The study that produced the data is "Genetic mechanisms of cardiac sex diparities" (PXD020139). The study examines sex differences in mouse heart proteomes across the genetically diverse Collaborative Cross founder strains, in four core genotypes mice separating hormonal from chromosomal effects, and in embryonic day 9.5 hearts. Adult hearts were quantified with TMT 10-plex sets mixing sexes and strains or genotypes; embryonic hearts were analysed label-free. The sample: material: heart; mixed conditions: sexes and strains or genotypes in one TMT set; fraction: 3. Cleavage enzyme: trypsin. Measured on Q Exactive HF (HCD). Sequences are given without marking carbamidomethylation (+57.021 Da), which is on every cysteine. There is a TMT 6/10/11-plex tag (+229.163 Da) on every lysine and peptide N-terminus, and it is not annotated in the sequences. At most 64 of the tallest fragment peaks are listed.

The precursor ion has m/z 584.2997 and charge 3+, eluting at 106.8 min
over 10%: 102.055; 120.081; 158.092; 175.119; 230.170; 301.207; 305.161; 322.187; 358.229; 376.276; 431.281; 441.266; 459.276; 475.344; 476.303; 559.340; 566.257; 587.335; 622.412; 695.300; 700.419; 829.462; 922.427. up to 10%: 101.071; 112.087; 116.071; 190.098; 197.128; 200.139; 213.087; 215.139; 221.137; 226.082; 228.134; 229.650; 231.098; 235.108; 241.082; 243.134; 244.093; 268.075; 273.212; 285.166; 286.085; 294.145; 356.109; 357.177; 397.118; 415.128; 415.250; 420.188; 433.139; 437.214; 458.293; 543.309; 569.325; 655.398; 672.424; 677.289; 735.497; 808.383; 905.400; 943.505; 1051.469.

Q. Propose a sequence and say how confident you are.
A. AGTQIENIEEDFR (almost certain, 99%)

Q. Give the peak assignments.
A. 101.071 -> immonium Q, 102.055 -> immonium E, 112.087 -> immonium R-NH3, 120.081 -> immonium F, 158.092 -> y1-NH3, 175.119 -> y1, 200.139 -> int. NI-CO, 215.139 -> int. IE-CO, 226.082 -> int. EN-H2O, 228.134 -> int. NI, 230.170 -> intact tag, 243.134 -> int. IE, 244.093 -> int. EN, 273.212 -> a1, 301.207 -> b1, 305.161 -> y2-NH3, 322.187 -> y2, 357.177 -> int. IEN, 358.229 -> b2, 420.188 -> y3-NH3, 431.281 -> a3, 437.214 -> y3, 441.266 -> b3-H2O, 459.276 -> b3, 559.340 -> a4, 566.257 -> y4, 569.325 -> b4-H2O, 587.335 -> b4, 672.424 -> a5, 677.289 -> y5-H2O, 695.300 -> y5, 700.419 -> b5, 808.383 -> y6, 829.462 -> b6, 905.400 -> y7-NH3, 922.427 -> y7, 943.505 -> b7, 1051.469 -> y8

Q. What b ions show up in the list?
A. b1, b2, b3, b4, b5, b6 and b7.

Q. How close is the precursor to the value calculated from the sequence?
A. The calculated value is m/z 584.2985, and the resulting error is +2.1 ppm.

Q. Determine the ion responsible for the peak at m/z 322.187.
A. m/z 322.187: y2, the last 2 residues (FR), charge 1+.